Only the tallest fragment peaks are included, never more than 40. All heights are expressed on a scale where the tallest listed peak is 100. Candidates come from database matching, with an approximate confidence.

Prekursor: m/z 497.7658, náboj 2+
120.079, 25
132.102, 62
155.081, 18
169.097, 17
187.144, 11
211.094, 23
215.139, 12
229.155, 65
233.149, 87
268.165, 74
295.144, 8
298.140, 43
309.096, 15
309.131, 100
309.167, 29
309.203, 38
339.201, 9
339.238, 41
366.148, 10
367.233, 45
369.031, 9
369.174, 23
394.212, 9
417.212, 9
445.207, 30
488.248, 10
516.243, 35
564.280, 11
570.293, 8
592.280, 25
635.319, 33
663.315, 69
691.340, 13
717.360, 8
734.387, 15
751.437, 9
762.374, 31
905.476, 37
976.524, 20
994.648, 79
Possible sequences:
- APAEFFVTL - almost certain
PTMs: none; Formula: C49H71N9O13; Intensity explained: 45%; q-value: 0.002; Species: Homo sapiens; Observed mass: 993.517 Da; Residues the ladder does not order: A1-P2, A3-E4
Interpreted peaks: y1 132.102, y2 233.149, b2 169.097, b4 369.174, b5 516.243, b6 663.315, b7 762.374, y2-18 215.139, y8-18 905.476, a5 488.248, a6 635.319, a7 734.387, PAE internal 298.140, FFV internal 394.212, PAEF internal 445.207, PAEFFV internal 691.340, imm. F 120.079

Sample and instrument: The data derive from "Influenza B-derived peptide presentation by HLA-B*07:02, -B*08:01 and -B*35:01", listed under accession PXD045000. The sample was taken from Homo sapiens. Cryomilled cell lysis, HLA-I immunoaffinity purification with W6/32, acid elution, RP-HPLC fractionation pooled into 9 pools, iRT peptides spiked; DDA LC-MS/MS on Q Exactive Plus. Digestion enzyme: none used.